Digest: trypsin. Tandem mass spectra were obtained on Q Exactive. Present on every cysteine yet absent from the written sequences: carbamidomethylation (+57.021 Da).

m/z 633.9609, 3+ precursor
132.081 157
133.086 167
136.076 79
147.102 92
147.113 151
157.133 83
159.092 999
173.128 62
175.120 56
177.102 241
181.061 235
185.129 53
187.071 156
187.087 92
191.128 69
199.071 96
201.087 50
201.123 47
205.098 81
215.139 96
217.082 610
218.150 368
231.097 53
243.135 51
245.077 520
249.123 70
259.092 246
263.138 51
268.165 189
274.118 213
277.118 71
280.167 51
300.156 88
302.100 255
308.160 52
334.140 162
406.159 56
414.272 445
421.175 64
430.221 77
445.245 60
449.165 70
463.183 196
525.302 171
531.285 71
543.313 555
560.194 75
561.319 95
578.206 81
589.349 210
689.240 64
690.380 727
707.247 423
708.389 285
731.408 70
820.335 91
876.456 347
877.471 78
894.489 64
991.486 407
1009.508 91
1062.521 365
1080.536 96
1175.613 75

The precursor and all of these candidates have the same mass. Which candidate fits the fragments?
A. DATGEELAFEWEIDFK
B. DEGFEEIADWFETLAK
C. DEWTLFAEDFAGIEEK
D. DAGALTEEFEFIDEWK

B; DEGFEEIADWFETLAK. b and y ions matched in the spectrum: 2 for A, 13 for B, 2 for C and 2 for D.

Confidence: near certain
Annotated peaks:
  147.113 y1
  157.133 internal IA-CO
  159.092 immonium W
  177.102 internal GF-CO
  185.129 internal IA
  187.071 internal EG
  201.123 y2-NH3
  205.098 internal GF
  215.139 internal TL
  217.082 a2
  218.150 y2
  231.097 internal ET
  243.135 internal EI
  245.077 b2
  249.123 internal FE-CO
  259.092 internal EE
  277.118 internal FE
  300.156 internal IAD
  302.100 b3
  334.140 internal EGF
  406.159 internal FEE
  414.272 y4-H2O
  421.175 a4
  449.165 b4
  463.183 internal EGFE
  543.313 y5-H2O
  560.194 b5-H2O
  561.319 y5
  578.206 b5
  689.240 b6-H2O
  690.380 y6-H2O
  707.247 b6
  708.389 y6
  820.335 b7
  876.456 y7-H2O
  894.489 y7
  991.486 y8-H2O
  1009.508 y8
  1062.521 y9-H2O
  1080.536 y9
  1175.613 y10-H2O